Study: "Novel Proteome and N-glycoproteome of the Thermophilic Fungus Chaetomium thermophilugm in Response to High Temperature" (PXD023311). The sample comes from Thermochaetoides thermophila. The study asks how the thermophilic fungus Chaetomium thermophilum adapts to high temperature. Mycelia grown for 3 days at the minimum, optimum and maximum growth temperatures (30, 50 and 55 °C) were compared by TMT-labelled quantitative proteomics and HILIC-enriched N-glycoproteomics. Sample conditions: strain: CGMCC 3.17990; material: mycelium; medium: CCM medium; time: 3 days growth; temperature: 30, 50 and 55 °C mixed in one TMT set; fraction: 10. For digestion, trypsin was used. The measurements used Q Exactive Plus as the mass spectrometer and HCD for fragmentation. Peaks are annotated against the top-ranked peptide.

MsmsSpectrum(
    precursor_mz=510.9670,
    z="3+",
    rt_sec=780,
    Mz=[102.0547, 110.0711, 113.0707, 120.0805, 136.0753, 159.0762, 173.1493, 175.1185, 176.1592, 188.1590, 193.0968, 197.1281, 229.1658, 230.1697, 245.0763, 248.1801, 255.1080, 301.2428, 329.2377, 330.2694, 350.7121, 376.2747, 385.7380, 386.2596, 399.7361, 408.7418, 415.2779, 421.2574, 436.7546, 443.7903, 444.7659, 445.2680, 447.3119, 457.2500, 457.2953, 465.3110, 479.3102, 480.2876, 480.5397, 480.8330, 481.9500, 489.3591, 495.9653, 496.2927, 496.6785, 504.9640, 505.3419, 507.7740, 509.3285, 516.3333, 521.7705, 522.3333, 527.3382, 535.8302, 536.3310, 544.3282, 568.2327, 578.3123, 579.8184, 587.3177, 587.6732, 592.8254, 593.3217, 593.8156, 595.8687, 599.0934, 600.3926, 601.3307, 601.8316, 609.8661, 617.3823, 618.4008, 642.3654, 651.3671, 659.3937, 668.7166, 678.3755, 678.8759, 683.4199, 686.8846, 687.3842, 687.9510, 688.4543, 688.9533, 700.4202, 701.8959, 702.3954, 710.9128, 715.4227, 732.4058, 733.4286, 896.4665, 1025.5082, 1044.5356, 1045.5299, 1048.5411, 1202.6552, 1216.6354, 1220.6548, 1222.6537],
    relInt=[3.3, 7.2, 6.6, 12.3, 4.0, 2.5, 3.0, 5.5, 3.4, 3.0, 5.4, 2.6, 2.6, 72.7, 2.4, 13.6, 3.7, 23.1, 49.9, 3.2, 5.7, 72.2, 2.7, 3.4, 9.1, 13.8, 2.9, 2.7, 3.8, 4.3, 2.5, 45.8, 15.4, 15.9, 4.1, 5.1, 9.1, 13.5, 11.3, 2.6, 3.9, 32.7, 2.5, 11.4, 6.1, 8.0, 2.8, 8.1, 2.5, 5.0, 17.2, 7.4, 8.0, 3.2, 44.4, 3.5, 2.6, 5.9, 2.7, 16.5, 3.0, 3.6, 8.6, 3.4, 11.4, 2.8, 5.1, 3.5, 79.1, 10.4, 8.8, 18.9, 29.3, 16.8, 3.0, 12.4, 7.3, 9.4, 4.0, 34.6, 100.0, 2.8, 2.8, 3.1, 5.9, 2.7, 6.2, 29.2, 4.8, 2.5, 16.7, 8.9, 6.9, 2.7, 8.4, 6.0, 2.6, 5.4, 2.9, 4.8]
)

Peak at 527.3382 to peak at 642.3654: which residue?
A gap of 115.0272 fits aspartate (D), residue mass 115.0269.

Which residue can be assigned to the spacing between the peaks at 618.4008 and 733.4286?
Spacing 115.0278 -> aspartate (D), residue mass 115.0269.

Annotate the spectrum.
[(376.2747, "y1 +K[TMT6plex]"), (489.3591, "y2 +I"), (618.4008, "y3 +E"), (733.4286, "y4 +D"), (445.2680, "y5²⁺ +R"), (1202.6552, "y8 +PTD"), (601.8316, "y8²⁺"), (329.2377, "b1 +[TMT6plex]-V"), (527.3382, "b3 +PT"), (642.3654, "b4 +D"), (399.7361, "b5²⁺ +R"), (457.2500, "b6²⁺ +D"), (521.7705, "b7²⁺ +E"), (578.3123, "b8²⁺ +I"), (600.3926, "y3-H2O"), (715.4227, "y4-H2O"), (436.7546, "y5-NH3²⁺"), (592.8254, "y8-H2O²⁺"), (593.3217, "y8-NH3²⁺"), (509.3285, "b3-H2O"), (896.4665, "b6-NH3"), (1025.5082, "b7-NH3"), (301.2428, "a1"), (504.9640, "precursor-H2O³⁺"), (245.0763, "internal DE"), (102.0547, "E immonium"), (230.1697, "cleaved tag")]

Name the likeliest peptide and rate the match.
{"[TMT6plex]-VPTDRDEIK[TMT6plex]": 0.99}